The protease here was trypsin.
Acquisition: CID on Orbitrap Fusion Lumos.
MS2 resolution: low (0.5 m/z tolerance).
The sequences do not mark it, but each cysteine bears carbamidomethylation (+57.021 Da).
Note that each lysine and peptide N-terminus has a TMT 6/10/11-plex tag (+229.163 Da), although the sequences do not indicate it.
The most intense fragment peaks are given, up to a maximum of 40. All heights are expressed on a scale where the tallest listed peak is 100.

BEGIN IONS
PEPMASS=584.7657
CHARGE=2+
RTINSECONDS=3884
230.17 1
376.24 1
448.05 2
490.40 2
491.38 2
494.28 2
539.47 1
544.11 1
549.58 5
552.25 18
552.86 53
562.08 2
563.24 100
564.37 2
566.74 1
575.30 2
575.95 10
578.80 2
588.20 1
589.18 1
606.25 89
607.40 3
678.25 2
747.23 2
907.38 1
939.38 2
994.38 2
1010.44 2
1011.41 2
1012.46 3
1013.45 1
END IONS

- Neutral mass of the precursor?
  Result 1167.517 Da; calc: (m/z − 1.00728) × 2.

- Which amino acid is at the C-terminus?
  The residue is arginine (R).

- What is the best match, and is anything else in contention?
  * SMDPSCSR | probable, 95%

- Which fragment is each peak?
  - b3, 563.24
- y5, 606.25
- precursor-H2O++, 575.95
- y5 isotope, 607.40
- b7, 994.38
- b3 isotope, 564.37
- b6, 907.38

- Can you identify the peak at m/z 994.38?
  m/z 994.38 is labelled b7, which refers to the first 7 residues (SMDPSCS), charge 1+.

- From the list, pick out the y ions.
  y5.

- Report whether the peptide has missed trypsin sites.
  No missed sites.

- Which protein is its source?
  Myeloid-associated differentiation marker (Myadm, Q6VBQ5), residues 268 to 275.